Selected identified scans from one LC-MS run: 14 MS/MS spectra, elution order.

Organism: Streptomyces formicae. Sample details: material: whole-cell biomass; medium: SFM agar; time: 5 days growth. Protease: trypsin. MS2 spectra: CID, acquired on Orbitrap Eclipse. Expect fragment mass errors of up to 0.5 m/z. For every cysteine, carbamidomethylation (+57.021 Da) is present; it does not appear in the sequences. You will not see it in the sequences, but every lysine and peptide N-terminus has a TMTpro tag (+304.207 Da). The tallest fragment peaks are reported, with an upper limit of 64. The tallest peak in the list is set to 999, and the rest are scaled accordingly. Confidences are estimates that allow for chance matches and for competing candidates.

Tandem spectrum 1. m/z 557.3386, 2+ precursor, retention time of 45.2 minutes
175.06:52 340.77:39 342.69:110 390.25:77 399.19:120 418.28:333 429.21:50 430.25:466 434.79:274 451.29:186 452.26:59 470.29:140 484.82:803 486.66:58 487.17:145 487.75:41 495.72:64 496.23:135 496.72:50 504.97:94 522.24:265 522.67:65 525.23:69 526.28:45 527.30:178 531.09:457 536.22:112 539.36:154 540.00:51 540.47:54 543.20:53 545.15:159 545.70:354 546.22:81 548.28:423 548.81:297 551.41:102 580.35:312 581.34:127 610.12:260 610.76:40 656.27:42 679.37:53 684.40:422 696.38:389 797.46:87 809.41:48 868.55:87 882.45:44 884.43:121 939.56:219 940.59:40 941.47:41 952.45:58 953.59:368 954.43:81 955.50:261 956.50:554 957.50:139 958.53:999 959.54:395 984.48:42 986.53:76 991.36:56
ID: IHELAAR
Estimated confidence: 85%
Molecular formula: C43[13C]7H85N13[15N]2O13
Mass error: -0.0 ppm
Ions assigned: 175.06 = y1, 390.25 = a1, 418.28 = b1, 430.25 = y4, 434.79 = b5(2+), 470.29 = b6(2+), 527.30 = a2, 548.28 = parent-H2O(2+), 679.37 = y6-NH3, 684.40 = b3, 696.38 = y6, 797.46 = b4, 868.55 = b5, 939.56 = b6, 940.59 = b6 M+1

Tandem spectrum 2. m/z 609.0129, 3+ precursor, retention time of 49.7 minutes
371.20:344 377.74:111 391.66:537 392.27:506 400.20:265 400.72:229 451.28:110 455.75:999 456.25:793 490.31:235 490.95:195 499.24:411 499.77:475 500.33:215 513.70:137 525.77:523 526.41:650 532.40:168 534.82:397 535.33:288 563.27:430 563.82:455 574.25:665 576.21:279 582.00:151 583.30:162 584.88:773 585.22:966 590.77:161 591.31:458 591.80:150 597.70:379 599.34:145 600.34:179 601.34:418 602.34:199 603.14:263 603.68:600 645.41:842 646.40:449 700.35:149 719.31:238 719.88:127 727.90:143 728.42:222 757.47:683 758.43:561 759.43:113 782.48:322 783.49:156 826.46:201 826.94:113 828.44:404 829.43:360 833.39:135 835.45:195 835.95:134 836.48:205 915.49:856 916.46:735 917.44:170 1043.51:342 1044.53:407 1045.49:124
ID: AVGLHQSAGVTEPVR
Estimated confidence: 99%
Molecular formula: C73[13C]7H134N22[15N]2O24
Mass error: -0.5 ppm
Ions assigned: 371.20 = y3, 455.75 = b6(2+), 490.31 = b7-H2O(2+), 499.77 = b7(2+), 500.33 = y4, 532.40 = b3, 534.82 = b8(2+), 563.82 = b9(2+), 582.00 = y11-H2O(2+), 583.30 = y5-H2O, 591.31 = y11(2+), 601.34 = y5, 602.34 = y5 M+1, 603.14 = parent-H2O(3+), 645.41 = b4, 646.40 = b4 M+1, 700.35 = y6, 727.90 = b12(2+), 757.47 = y7, 782.48 = b5, 783.49 = b5 M+1, 828.44 = y8, 915.49 = y9, 1043.51 = y10

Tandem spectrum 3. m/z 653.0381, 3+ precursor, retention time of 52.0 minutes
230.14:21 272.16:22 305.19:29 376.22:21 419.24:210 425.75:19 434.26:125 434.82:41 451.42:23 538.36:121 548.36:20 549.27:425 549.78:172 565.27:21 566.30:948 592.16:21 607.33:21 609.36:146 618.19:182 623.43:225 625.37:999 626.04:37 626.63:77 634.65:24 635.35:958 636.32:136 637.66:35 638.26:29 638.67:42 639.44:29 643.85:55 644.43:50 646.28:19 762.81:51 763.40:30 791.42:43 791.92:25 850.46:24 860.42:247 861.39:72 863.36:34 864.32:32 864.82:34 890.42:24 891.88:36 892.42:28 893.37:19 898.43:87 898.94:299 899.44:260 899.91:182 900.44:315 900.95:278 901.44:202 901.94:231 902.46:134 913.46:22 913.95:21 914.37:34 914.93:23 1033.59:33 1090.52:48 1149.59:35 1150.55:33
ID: ANGVVDTEPYRK
Estimated confidence: 90%
Molecular formula: C74[13C]14H143N19[15N]4O26
Mass error: -0.1 ppm
Ions assigned: 376.22 = b1, 434.26 = y1-NH3 or y4(2+), 451.42 = y1, 549.27 = y6(2+), 607.33 = y2, 646.28 = b4, 791.42 = y11(2+), 850.46 = y4-NH3, 860.42 = b6, 861.39 = b6 M+1, 1090.52 = b8

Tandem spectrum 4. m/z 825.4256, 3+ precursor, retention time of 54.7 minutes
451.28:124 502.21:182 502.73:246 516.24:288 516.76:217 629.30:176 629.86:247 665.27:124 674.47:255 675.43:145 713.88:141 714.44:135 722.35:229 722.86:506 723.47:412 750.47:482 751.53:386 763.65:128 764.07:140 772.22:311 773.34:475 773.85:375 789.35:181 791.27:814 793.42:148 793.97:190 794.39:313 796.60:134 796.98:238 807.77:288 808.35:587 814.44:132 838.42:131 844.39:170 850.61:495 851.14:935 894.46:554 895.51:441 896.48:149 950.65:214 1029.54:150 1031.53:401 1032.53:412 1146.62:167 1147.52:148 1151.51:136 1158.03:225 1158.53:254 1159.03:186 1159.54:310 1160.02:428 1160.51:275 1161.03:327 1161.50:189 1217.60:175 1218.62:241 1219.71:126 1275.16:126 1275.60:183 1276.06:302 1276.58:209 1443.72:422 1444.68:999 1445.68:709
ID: ANIAYGHPEATQEQIETAAR
Estimated confidence: 90%
Molecular formula: C100[13C]7H169N29[15N]2O36
Mass error: +1.1 ppm
Ions assigned: 516.24 = b7(2+), 629.30 = b9(2+), 674.47 = b4, 675.43 = b4 M+1, 722.86 = y13(2+), 791.27 = y14(2+), 844.39 = b13(2+), 894.46 = b6, 1031.53 = b7, 1146.62 = y10, 1147.52 = y10 M+1, 1217.60 = y11, 1443.72 = y13

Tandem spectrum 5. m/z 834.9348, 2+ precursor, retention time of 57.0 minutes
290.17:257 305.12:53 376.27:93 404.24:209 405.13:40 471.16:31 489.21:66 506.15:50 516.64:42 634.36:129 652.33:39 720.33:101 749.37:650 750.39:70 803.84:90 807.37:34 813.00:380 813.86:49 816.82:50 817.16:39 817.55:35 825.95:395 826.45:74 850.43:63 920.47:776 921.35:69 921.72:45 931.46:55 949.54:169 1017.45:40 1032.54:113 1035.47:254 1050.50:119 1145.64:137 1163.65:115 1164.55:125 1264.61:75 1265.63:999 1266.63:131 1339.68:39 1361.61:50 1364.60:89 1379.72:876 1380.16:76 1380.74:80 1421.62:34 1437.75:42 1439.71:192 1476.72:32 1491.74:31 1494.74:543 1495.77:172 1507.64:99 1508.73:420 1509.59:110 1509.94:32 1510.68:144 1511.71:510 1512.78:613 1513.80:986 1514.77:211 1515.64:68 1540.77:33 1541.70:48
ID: VTEDTVTLTDDR
Estimated confidence: 99%
Molecular formula: C63[13C]7H118N16[15N]2O28
Mass error: +0.7 ppm
Ions assigned: 290.17 = y2, 376.27 = a1, 404.24 = b1, 405.13 = y3, 489.21 = y4-NH3, 506.15 = y4, 634.36 = b3, 720.33 = y6, 749.37 = b4, 750.39 = b4 M+1, 825.95 = parent-H2O(2+), 850.43 = b5, 920.47 = y8, 921.35 = y8 M+1, 931.46 = b6-H2O, 949.54 = b6, 1017.45 = y9-H2O, 1032.54 = b7-H2O, 1035.47 = y9, 1050.50 = b7, 1145.64 = b8-H2O, 1163.65 = b8, 1164.55 = y10, 1264.61 = b9, 1265.63 = y11, 1266.63 = y11 M+1, 1361.61 = b10-H2O, 1379.72 = b10, 1476.72 = b11-H2O, 1494.74 = b11, 1495.77 = b11 M+1

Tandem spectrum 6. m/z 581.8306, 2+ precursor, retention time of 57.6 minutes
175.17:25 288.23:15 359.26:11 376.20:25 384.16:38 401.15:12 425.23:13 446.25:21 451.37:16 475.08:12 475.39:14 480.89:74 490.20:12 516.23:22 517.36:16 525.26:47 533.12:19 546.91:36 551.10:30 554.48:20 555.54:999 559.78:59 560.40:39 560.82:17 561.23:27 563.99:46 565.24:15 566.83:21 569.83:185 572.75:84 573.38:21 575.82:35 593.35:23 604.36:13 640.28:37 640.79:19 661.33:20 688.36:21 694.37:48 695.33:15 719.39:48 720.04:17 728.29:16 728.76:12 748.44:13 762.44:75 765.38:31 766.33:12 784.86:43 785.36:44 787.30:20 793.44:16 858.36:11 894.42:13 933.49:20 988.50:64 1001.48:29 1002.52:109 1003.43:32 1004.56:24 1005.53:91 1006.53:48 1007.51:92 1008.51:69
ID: AVWTPER
Estimated confidence: 90%
Molecular formula: C47[13C]7H84N12[15N]2O14
Mass error: -0.0 ppm
Ions assigned: 175.17 = y1, 376.20 = b1, 384.16 = y3-NH3, 572.75 = parent-H2O(2+), 688.36 = y5, 762.44 = b4, 787.30 = y6, 988.50 = b6

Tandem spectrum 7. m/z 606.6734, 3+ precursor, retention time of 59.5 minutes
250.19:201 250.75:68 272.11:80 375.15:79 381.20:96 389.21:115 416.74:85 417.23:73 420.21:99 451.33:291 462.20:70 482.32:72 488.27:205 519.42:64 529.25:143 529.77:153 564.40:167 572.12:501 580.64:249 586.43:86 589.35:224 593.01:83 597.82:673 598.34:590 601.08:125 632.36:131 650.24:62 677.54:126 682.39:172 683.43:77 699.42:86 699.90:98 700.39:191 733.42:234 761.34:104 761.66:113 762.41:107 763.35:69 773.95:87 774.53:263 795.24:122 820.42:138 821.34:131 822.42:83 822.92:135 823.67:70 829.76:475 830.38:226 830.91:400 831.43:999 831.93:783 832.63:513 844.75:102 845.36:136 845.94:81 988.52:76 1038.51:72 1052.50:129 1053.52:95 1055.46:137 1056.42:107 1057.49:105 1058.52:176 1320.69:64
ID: DVIEASSIAEARPR
Estimated confidence: 99%
Molecular formula: C71[13C]7H133N21[15N]2O26
Mass error: +0.9 ppm
Ions assigned: 250.19 = y4(2+), 272.11 = y2, 420.21 = b1, 482.32 = y4-NH3, 519.42 = b2, 529.77 = y10(2+), 632.36 = b3, 650.24 = y12(2+), 682.39 = y6-NH3, 683.43 = y6-NH3 M+1, 699.42 = y6, 699.90 = y13(2+), 733.42 = a4, 761.34 = b4, 773.95 = b12(2+), 822.92 = b13(2+), 988.52 = b7-H2O

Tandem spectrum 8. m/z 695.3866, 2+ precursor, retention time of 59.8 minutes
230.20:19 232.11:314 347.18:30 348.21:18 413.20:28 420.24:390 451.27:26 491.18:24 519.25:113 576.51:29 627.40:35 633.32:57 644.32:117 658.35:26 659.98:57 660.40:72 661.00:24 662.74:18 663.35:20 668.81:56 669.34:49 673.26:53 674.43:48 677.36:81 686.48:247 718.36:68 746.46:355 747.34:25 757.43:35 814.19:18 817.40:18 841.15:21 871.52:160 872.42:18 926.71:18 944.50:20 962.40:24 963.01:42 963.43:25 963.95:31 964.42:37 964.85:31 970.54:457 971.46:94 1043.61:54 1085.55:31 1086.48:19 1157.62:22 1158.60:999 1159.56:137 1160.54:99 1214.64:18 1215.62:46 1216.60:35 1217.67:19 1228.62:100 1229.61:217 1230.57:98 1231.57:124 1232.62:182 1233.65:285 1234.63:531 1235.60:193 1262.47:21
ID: DVGGLPTVDGR
Estimated confidence: 99%
Molecular formula: C53[13C]7H101N15[15N]2O20
Mass error: +0.2 ppm
Ions assigned: 232.11 = y2, 347.18 = y3, 420.24 = b1, 519.25 = b2, 633.32 = b4, 644.32 = y6, 686.48 = parent-H2O(2+), 718.36 = a5, 746.46 = b5, 747.34 = b5 M+1, 757.43 = y7, 871.52 = y9, 872.42 = y9 M+1, 944.50 = b7, 970.54 = y10, 971.46 = y10 M+1, 1043.61 = b8, 1158.60 = b9, 1159.56 = b9 M+1, 1215.62 = b10, 1216.60 = b10 M+1

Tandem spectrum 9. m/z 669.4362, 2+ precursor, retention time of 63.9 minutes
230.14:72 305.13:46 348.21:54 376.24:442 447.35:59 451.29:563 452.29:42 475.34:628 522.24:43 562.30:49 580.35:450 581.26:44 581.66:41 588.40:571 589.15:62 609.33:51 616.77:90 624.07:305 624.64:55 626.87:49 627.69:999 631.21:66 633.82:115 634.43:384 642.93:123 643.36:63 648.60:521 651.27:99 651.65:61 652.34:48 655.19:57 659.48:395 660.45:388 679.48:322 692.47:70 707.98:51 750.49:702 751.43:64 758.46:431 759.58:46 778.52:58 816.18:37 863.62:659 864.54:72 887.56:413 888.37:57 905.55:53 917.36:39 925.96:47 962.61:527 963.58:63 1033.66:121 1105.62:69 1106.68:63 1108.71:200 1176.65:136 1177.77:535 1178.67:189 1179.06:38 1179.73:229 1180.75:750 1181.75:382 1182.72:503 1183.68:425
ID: AVIAVEK
Estimated confidence: 99%
Molecular formula: C49[13C]14H110N10[15N]4O16
Mass error: +0.2 ppm
Ions assigned: 348.21 = a1, 376.24 = b1, 447.35 = a2, 451.29 = y1, 452.29 = y1 M+1, 475.34 = b2, 562.30 = y2-H2O, 580.35 = y2, 581.26 = y2 M+1, 588.40 = b3, 659.48 = b4, 679.48 = y3, 750.49 = y4, 751.43 = y4 M+1, 758.46 = b5, 759.58 = b5 M+1, 863.62 = y5, 864.54 = y5 M+1, 887.56 = b6, 888.37 = b6 M+1, 962.61 = y6, 963.58 = y6 M+1

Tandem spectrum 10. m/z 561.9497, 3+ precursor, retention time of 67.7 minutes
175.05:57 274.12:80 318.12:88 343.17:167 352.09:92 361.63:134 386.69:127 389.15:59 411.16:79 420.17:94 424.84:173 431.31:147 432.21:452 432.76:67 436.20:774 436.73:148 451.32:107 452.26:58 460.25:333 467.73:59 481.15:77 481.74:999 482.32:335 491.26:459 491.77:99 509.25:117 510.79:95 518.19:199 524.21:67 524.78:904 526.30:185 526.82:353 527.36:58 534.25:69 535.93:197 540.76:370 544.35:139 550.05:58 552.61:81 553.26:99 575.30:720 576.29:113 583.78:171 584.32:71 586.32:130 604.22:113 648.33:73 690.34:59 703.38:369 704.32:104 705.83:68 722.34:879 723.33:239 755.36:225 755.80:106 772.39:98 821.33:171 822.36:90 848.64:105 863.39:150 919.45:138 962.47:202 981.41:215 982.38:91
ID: DPSVCVFGEDVR
Estimated confidence: 99%
Molecular formula: C66[13C]7H115N17[15N]2O24S
Mass error: +0.8 ppm
Ions assigned: 175.05 = y1, 274.12 = y2, 361.63 = y6(2+), 389.15 = y3, 411.16 = y7(2+), 420.17 = b1, 432.21 = b5(2+), 481.74 = b6(2+), 491.26 = y8(2+), 518.19 = y4, 540.76 = y9(2+), 575.30 = y5, 583.78 = b8(2+), 586.32 = b3-H2O, 604.22 = b3, 648.33 = b9(2+), 703.38 = b4, 704.32 = b4 M+1, 705.83 = b10(2+), 722.34 = y6, 723.33 = y6 M+1, 755.36 = b11(2+), 821.33 = y7, 822.36 = y7 M+1, 863.39 = b5, 962.47 = b6, 981.41 = y8, 982.38 = y8 M+1

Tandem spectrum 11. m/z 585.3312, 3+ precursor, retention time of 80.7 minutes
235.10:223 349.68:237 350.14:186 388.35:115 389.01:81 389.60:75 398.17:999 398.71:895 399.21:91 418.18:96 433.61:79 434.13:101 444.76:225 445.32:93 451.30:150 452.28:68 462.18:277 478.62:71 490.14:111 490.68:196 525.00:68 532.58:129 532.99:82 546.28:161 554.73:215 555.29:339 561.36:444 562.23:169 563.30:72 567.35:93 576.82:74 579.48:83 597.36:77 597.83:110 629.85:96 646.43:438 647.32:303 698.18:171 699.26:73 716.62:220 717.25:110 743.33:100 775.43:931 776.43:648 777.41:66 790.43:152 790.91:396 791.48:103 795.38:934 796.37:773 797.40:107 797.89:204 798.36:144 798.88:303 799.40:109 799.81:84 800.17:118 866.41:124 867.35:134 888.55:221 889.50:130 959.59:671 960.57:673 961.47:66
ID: LLDELAPHVTADR
Estimated confidence: 99%
Molecular formula: C71[13C]7H129N19[15N]2O24
Mass error: +1.3 ppm
Ions assigned: 349.68 = y6(2+), 398.17 = y7(2+), 433.61 = y8(2+), 462.18 = y4, 490.14 = y9(2+), 554.73 = y10(2+), 561.36 = y5, 562.23 = y5 M+1, 579.48 = parent-H2O(3+), 597.83 = b8(2+), 646.43 = b3, 775.43 = b4, 790.91 = b12(2+), 795.38 = y7, 866.41 = y8, 888.55 = b5, 889.50 = b5 M+1, 959.59 = b6

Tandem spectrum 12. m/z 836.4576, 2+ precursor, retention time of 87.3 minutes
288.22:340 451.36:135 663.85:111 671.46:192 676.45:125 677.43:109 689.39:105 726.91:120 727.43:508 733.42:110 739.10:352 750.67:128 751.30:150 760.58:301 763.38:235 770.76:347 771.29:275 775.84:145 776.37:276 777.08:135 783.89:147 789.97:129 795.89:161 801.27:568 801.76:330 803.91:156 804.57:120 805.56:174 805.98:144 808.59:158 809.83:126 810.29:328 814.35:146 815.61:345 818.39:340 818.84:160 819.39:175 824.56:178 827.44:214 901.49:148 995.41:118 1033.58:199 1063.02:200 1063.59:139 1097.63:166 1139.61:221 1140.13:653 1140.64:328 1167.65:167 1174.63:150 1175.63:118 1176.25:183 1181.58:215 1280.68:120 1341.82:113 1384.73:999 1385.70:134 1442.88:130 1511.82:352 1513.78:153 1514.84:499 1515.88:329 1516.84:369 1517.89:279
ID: SVSVCLFTADLR
Estimated confidence: 90%
Molecular formula: C67[13C]7H123N17[15N]2O22S
Mass error: +1.2 ppm
Ions assigned: 288.22 = y2, 827.44 = parent-H2O(2+), 995.41 = y8, 1097.63 = b7, 1181.58 = y10, 1280.68 = y11, 1384.73 = b10, 1385.70 = b10 M+1

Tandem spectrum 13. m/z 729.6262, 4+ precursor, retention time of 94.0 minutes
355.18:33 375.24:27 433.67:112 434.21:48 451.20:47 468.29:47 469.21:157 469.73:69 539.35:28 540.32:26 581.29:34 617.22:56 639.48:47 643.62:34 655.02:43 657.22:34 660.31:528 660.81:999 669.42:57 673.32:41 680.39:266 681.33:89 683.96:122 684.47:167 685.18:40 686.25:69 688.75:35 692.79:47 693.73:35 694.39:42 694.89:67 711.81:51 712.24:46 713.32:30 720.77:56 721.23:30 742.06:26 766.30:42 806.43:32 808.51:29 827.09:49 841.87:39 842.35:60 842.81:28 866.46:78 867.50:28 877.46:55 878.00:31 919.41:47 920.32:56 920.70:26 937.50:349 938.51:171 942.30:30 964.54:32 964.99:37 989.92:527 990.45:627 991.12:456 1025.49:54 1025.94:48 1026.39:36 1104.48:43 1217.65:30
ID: FEVWAPQAAQVALECAGDTHALAR
Estimated confidence: 90%
Molecular formula: C123[13C]7H200N34[15N]2O38S
Mass error: +1.2 ppm
Ions assigned: 433.67 = b4(2+), 469.21 = b5(2+), 581.29 = b2, 660.81 = y19(3+), 680.39 = b3, 681.33 = b3 M+1, 683.96 = y13-H2O(2+) or y20(3+), 692.79 = y13(2+), 806.43 = y15(2+), 841.87 = y16(2+), 866.46 = b4, 867.50 = b4 M+1, 877.46 = y17(2+), 937.50 = b5, 938.51 = b5 M+1, 990.45 = y19(2+), 1025.49 = y20(2+)

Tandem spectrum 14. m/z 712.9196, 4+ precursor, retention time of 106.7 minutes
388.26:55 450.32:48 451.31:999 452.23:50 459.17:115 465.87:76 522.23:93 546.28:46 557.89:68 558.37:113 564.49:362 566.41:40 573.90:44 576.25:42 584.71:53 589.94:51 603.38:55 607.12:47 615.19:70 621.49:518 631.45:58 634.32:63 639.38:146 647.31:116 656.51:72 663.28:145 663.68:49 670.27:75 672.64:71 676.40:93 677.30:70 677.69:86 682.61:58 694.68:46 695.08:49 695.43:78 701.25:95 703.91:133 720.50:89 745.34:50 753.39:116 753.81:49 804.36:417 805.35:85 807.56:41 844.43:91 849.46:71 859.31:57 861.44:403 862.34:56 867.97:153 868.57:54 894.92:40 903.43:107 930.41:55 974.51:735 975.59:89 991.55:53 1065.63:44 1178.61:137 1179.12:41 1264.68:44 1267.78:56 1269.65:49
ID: AALALGELADNGPLASAFAALKR
Estimated confidence: 90%
Molecular formula: C116[13C]14H216N30[15N]4O36
Mass error: +0.9 ppm
Ions assigned: 631.45 = b4, 676.40 = y10(2+), 701.25 = b12(2+), 720.50 = y3, 753.39 = y12(2+), 844.43 = y5-H2O, 867.97 = y14(2+), 903.43 = y15(2+), 930.41 = b7